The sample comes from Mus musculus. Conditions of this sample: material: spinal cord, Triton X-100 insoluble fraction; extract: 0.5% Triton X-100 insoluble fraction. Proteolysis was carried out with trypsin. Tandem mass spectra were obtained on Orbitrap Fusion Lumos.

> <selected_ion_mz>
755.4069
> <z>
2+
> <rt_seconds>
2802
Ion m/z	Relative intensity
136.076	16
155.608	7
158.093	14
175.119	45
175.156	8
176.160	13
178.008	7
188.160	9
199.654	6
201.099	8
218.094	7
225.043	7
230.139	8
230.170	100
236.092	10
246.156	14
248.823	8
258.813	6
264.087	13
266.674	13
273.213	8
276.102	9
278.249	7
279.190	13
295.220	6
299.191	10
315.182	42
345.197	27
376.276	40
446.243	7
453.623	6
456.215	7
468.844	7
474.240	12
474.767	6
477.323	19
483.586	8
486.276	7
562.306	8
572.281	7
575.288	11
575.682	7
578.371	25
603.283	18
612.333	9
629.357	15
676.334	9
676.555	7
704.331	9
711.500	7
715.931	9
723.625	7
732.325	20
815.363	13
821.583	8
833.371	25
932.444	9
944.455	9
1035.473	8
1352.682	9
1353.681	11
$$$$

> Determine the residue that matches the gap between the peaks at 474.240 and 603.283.
Between the peaks lies a gap of 129.043, matching glutamate (E), for which the residue mass is 129.043.

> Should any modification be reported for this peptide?
Yes. The peptide carries the following: a TMT 6/10/11-plex tag on the N-terminus and a TMT 6/10/11-plex tag on K9.

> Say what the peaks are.
376.28 y1+; 477.32 y2+; 578.37 y3+; 345.20 b1+; 474.24 b2+; 603.28 b3+; 732.33 b4+; 833.37 b5+; 932.44 b6+; 815.36 b5-H2O+; 446.24 a2+; 575.29 a3+; 704.33 a4+; 230.17 cleaved tag

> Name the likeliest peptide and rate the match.
[TMT6plex]-DEEETVTTK[TMT6plex], probability 0.99

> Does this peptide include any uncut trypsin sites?
None.

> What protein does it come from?
Clathrin interactor 1 (Clint1, Q99KN9), residues 260 to 268.

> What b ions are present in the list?
b1, b2, b3, b4, b5 and b6.